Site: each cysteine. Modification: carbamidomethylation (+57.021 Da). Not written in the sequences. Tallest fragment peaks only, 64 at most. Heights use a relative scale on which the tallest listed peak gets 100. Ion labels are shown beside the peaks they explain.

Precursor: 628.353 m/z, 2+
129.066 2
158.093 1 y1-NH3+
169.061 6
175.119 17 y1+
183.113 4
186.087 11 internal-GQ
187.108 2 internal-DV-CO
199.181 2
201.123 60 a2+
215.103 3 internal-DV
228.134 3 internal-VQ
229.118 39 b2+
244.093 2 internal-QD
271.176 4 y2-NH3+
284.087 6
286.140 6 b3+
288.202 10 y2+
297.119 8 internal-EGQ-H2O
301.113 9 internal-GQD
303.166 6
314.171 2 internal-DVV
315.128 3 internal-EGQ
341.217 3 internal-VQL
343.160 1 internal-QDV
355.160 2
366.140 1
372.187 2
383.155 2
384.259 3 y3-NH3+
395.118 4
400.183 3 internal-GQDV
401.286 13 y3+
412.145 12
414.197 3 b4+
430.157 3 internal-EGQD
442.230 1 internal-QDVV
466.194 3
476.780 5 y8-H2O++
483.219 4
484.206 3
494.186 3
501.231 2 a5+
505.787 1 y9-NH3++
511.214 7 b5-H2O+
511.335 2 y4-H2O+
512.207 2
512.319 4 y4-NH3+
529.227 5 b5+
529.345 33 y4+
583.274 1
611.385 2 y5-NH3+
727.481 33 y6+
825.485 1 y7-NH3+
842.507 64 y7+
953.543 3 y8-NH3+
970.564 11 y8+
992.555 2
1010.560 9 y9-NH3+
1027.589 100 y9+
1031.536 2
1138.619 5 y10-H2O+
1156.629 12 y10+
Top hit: VEGQDVVQLLR
Certainty: 0.99
Mods: none
Molecular formula: C54H94N16O18
Intensity explained: 88%
Source protein: Hexokinase-3 (HK3, P52790)
Position in protein: 193-203
Taxon: Homo sapiens
Measured neutral mass: 1254.691 Da

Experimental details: Sample from Homo sapiens. The method of fragmentation was HCD.